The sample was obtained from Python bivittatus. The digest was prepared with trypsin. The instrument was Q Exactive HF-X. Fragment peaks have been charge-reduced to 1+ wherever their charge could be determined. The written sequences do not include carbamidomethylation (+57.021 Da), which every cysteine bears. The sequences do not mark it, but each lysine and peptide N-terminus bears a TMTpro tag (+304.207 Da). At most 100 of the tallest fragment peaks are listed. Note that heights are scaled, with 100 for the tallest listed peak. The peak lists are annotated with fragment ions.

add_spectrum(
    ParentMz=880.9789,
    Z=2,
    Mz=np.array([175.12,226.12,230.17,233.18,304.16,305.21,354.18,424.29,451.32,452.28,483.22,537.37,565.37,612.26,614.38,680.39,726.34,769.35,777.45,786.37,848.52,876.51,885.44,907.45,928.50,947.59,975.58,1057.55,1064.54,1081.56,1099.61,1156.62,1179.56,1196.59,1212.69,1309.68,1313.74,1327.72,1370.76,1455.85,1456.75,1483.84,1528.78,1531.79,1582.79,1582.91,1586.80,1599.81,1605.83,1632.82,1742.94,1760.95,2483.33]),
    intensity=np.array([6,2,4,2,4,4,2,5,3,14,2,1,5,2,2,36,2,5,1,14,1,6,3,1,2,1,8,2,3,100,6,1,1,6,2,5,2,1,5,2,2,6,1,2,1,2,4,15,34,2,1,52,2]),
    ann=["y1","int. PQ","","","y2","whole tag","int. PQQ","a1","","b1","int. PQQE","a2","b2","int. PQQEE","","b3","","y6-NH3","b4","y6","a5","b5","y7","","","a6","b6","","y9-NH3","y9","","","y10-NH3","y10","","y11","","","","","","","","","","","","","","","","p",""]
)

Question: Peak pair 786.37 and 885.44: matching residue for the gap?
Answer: Gap: 99.07 | Match: valine (V) | Residue mass: 99.07

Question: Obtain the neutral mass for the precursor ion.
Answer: Subtract 1.00728 from the m/z and multiply the result by 2: 1759.943 Da.

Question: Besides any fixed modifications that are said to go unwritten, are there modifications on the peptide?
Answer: No, none to report.

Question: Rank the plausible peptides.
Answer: FIDPVVPQQEER (99%)